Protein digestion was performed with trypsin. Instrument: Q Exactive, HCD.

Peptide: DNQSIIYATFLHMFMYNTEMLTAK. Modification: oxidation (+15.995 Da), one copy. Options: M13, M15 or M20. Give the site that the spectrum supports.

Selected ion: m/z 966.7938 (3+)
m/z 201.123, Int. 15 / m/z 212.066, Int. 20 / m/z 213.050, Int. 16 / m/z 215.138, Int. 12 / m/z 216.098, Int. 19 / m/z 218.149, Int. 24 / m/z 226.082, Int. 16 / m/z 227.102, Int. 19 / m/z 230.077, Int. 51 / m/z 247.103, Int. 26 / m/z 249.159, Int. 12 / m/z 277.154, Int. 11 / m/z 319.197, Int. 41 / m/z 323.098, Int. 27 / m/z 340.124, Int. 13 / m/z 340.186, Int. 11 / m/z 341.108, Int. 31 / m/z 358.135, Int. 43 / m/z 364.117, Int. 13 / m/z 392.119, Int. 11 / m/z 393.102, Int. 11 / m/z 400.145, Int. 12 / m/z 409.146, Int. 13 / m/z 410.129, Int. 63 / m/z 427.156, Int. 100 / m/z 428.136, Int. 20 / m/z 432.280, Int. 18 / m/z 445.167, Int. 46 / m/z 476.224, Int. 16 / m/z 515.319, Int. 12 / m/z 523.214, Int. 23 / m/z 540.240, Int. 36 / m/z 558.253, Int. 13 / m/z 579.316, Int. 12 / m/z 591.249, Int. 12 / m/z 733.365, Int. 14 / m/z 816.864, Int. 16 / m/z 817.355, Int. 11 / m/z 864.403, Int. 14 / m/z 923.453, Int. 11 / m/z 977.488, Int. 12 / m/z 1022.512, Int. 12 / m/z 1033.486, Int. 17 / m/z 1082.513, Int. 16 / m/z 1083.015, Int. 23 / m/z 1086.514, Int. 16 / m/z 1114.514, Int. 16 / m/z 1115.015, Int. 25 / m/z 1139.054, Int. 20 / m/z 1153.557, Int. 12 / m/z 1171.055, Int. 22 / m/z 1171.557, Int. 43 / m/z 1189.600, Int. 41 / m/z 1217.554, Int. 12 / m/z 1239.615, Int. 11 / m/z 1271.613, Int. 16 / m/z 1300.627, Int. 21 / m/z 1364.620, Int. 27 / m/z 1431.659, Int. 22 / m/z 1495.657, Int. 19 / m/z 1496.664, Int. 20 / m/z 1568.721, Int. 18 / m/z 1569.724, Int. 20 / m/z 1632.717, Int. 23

The site that agrees with y5 at 579.316, y8 at 923.453 and y9 at 1086.514 is M20 and not M15. Putting the modification on M20 matches y9 at 1086.514, y10 at 1217.554 and y11 at 1364.620; putting it on M13 does not. Modified at M20: DNQSIIYATFLHMFMYNTEM[Oxidation]LTAK.

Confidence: fairly high
Matched peaks:
201.12	y2-NH3
212.07	b2-H2O
213.05	b2-NH3
215.14	LT internal
216.10	QS internal
218.15	y2
230.08	b2
249.16	IY-CO internal
277.15	IY internal
319.20	y3
340.12	b3-H2O
341.11	b3-NH3
358.14	b3
427.16	b4-H2O
428.14	b4-NH3
432.28	y4
445.17	b4
515.32	y5-CH4SO
540.24	b5-H2O
558.25	b5
579.32	y5
816.86	y13^2
864.40	y14-H2O^2
923.45	y8
1022.51	y9-CH4SO
1082.51	y18-CH4SO^2
1083.02	y18-CH4SO^2 13C
1086.51	y9
1114.51	y18^2
1115.02	y18^2 13C
1139.05	y19-CH4SO^2
1153.56	b10
1171.06	y19^2
1171.56	y19^2 13C
1217.55	y10
1300.63	y11-CH4SO
1364.62	y11
1431.66	y12-CH4SO
1495.66	y12
1496.66	y12 13C
1568.72	y13-CH4SO
1569.72	y13-CH4SO 13C
1632.72	y13